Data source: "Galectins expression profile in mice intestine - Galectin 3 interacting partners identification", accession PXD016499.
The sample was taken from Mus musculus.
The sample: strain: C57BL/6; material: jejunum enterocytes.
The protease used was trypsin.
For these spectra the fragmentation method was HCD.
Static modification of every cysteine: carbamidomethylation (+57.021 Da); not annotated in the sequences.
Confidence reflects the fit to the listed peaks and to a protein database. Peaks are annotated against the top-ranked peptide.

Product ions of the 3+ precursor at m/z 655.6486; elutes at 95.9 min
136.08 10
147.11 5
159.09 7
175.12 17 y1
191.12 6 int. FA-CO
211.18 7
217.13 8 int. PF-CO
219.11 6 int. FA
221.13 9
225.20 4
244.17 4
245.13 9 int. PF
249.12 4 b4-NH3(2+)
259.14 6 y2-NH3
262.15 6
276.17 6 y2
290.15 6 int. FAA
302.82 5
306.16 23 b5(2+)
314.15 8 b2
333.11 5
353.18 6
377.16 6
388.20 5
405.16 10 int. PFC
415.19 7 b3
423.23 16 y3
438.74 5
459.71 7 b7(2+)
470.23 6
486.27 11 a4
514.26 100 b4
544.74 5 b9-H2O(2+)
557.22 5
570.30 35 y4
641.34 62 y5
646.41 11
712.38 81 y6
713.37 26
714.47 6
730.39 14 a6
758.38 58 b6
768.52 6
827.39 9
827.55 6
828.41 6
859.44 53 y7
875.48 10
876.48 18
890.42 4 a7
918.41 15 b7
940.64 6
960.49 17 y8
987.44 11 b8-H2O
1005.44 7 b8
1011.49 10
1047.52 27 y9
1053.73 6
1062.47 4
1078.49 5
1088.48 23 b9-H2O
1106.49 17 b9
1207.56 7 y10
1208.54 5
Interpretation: [Acetyl]-DRTVPFCSTFAAFFTR 0.85
Precursor error: -0.6 ppm
Explained intensity: 75%
Bonds covered: 14 of 15
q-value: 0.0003
Protein: Transketolase (Tkt, P40142)
Location: 380-395
Observed mass: 1963.924 Da
Residues whose order the peaks leave open: D1-R2